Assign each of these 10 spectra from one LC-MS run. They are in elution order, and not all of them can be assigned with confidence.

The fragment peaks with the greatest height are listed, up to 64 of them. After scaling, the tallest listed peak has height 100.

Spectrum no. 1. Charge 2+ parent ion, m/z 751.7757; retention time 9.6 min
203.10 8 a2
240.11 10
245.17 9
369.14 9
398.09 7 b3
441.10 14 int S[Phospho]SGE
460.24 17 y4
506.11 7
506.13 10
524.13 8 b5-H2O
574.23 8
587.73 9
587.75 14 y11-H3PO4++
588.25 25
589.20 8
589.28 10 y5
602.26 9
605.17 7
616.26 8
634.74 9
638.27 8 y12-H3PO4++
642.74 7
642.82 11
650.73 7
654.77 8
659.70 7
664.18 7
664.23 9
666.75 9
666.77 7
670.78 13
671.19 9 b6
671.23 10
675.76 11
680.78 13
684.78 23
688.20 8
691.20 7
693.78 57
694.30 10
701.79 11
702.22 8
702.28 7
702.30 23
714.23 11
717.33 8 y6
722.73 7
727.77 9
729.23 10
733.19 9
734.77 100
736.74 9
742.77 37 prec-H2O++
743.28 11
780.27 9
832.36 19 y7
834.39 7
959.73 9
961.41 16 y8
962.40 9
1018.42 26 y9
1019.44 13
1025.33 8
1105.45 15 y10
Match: ETS[Phospho]SGEDQESEPK
Confidence: 75%
Other candidates: ET[Phospho]SSGEDQESEPK, 20%

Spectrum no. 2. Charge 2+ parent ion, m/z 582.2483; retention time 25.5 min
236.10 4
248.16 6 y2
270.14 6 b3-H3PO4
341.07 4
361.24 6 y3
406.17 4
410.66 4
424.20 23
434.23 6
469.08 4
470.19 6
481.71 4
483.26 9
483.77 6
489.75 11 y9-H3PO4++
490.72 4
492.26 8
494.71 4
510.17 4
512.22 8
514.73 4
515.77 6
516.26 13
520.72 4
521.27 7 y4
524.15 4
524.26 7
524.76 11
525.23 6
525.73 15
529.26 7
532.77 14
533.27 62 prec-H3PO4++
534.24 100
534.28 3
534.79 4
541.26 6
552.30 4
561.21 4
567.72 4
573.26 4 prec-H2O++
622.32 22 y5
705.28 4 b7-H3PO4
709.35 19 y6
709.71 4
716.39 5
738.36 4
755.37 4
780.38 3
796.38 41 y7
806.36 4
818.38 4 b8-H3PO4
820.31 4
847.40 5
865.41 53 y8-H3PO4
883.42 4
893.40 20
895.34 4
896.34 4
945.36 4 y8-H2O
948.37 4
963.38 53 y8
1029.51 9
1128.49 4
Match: SLS[Phospho]SSTC[Carbamidomethyl]ITK
Confidence: 98%
Other candidates: none close

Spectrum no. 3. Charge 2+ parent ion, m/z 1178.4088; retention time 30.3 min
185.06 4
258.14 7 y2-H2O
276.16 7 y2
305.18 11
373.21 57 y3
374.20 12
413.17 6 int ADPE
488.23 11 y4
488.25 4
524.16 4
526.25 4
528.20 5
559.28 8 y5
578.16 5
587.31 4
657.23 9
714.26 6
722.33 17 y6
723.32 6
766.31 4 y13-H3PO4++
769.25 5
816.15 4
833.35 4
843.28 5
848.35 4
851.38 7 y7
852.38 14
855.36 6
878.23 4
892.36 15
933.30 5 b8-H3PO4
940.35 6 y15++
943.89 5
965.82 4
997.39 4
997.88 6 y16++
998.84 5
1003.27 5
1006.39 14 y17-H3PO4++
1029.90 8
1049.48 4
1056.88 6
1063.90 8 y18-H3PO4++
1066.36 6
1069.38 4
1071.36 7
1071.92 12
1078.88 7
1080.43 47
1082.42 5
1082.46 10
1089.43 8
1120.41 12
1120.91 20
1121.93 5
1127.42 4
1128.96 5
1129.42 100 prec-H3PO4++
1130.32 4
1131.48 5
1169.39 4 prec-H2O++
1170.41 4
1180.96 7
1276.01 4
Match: MDDDSYS[Phospho]HHS[Phospho]GLEYADPEK
Confidence: 85%
Other candidates: MDDDS[Phospho]YSHHS[Phospho]GLEYADPEK, 10%

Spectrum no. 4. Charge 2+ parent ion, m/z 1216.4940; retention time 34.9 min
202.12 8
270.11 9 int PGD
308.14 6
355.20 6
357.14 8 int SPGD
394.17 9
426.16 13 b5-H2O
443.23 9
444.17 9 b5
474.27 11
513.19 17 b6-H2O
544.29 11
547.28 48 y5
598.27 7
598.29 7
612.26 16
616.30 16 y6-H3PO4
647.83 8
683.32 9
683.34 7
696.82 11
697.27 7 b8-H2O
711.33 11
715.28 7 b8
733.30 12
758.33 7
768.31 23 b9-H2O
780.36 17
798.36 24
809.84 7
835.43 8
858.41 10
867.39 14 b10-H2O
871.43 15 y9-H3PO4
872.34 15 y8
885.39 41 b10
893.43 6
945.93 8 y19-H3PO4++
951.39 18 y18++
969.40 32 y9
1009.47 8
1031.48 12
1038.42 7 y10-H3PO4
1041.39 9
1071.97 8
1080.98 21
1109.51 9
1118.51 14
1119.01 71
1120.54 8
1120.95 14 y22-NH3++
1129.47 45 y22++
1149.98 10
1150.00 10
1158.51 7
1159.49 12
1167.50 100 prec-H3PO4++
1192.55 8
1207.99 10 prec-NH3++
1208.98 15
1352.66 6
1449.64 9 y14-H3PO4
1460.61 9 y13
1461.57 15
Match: SSPGDSPSAVSPNLS[Phospho]PSAS[Phospho]PTSSR
Confidence: 80%
Other candidates: SSPGDSPSAVS[Phospho]PNLSPSAS[Phospho]PTSSR, 10%

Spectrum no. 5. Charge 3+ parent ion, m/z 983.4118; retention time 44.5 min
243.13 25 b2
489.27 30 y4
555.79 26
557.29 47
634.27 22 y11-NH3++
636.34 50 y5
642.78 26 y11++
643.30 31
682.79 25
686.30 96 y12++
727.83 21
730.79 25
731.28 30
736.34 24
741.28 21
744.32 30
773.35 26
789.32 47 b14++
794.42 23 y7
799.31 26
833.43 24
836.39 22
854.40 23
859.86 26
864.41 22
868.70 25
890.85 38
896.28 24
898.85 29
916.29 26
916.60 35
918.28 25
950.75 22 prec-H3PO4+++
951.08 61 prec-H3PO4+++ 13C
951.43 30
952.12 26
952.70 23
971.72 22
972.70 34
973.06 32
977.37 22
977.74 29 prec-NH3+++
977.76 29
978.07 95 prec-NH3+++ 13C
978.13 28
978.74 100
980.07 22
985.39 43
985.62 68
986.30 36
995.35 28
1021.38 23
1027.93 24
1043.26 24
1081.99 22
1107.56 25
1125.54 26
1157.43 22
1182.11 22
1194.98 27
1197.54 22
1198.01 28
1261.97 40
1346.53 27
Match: ELAIT[Phospho]DSEHSDAEVSC[Carbamidomethyl]TDNGTFNLSR
Confidence: 35%
Other candidates: ELAITDS[Phospho]EHSDAEVSC[Carbamidomethyl]TDNGTFNLSR, 10%; ELAITDSEHS[Phospho]DAEVSC[Carbamidomethyl]TDNGTFNLSR, 5%

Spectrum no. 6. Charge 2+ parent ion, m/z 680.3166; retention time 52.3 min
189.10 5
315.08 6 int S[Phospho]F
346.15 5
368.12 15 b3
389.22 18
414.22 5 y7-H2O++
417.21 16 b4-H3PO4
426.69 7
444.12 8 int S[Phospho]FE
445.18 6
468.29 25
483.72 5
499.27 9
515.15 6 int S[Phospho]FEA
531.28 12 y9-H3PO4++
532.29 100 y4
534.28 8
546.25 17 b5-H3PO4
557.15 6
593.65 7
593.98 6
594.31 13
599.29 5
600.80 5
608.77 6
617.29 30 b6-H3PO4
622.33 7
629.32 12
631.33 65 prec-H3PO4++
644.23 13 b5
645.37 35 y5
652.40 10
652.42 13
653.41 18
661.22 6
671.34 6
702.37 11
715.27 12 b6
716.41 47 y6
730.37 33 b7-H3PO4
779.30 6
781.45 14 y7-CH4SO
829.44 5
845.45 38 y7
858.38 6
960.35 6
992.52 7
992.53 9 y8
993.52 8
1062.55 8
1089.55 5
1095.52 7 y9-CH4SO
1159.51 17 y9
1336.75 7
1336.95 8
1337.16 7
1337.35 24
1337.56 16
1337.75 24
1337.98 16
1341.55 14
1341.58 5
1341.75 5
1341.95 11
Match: TVS[Phospho]FEALPIM[Oxidation]R
Confidence: 90%
Other candidates: T[Phospho]VSFEALPIM[Oxidation]R, 5%

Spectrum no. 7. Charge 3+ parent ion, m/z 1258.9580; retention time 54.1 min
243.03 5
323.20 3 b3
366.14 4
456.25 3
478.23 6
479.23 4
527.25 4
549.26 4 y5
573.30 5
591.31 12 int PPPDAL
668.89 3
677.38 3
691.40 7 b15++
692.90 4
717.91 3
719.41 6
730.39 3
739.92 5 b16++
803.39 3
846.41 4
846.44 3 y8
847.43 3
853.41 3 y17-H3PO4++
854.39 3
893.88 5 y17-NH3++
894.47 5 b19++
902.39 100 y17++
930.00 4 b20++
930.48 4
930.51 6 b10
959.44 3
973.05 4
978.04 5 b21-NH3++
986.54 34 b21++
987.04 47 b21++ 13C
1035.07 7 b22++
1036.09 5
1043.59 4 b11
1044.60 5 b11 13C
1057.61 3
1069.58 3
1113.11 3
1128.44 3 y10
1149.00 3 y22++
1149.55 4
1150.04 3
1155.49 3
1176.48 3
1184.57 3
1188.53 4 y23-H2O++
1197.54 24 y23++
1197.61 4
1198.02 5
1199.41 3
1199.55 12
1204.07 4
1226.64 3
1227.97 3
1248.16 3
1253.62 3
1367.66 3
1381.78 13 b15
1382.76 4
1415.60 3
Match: KPPGTPPPSALPLGAPPPDALPPGPTPEDS[Phospho]PSLETGSR
Confidence: 70%
Other candidates: PKPGTPPPSALPLGAPPPDALPPGPTPEDS[Phospho]PSLETGSR, 10%

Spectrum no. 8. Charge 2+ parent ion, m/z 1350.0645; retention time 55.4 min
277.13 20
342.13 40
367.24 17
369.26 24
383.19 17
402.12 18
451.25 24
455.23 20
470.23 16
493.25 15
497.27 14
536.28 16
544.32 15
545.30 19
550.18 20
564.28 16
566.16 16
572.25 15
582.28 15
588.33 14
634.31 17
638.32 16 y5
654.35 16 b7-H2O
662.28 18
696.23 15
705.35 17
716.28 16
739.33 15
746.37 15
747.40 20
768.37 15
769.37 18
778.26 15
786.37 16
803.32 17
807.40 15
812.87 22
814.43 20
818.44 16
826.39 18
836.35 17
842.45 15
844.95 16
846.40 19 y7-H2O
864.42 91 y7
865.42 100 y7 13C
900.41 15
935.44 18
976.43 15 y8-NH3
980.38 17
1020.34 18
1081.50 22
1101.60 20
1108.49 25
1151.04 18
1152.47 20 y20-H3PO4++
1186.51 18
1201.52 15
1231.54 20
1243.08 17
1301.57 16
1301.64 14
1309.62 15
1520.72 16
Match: AILASESSIET[Phospho]EDLS[Phospho]EPEFQSTR
Confidence: 15%
Other candidates: AILAS[Phospho]ESSIETEDLS[Phospho]EPEFQSTR, 10%; AILASES[Phospho]SIETEDLS[Phospho]EPEFQSTR, 10%; AILASESS[Phospho]IETEDLS[Phospho]EPEFQSTR, 5%

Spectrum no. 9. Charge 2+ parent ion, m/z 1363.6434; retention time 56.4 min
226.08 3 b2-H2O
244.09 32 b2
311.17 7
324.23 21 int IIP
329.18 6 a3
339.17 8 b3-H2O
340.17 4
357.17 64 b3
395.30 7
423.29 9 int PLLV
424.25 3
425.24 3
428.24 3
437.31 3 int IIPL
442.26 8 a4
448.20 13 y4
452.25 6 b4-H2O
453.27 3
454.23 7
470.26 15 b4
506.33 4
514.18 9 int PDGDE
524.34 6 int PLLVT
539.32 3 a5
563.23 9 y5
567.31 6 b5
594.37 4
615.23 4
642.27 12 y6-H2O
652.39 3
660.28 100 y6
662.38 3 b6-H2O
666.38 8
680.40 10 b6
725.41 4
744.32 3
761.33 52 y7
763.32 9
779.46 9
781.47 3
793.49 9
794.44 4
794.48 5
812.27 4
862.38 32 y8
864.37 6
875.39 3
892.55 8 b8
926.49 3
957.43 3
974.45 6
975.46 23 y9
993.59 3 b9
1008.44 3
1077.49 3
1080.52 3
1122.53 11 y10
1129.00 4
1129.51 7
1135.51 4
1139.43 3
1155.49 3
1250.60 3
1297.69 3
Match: ENIIPLLVTSNS[Phospho]DQFLTTPDGDEK
Confidence: 65%
Other candidates: ENIIPLLVTS[Phospho]NSDQFLTTPDGDEK, 30%

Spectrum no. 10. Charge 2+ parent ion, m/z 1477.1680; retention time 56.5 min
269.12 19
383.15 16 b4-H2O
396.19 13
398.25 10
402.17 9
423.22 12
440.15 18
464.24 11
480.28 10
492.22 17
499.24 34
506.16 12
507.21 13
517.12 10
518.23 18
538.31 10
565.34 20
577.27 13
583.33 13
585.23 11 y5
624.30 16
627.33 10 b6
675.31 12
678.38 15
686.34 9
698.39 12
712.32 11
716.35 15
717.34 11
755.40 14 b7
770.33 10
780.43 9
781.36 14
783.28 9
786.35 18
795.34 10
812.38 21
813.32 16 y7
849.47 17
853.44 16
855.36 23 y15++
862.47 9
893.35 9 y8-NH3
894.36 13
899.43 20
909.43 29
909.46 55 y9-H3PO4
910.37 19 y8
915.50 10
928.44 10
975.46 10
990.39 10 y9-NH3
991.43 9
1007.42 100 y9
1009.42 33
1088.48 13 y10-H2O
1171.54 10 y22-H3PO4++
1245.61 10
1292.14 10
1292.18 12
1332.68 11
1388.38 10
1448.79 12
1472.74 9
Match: EAEALLQSMGLTPES[Phospho]PIVPPPMS[Phospho]PSSK
Confidence: 40%
Other candidates: EAEALLQSMGLTPES[Phospho]PIVPPPMSPSS[Phospho]K, 20%; EAEALLQSMGLTPES[Phospho]PIVPPPMSPS[Phospho]SK, 20%

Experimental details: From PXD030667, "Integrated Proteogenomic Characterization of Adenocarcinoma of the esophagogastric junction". The sample is from Homo sapiens. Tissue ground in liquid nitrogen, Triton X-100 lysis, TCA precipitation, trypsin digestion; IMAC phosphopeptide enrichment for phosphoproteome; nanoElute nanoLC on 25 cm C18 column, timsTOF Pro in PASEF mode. Peptides were produced with trypsin as the protease.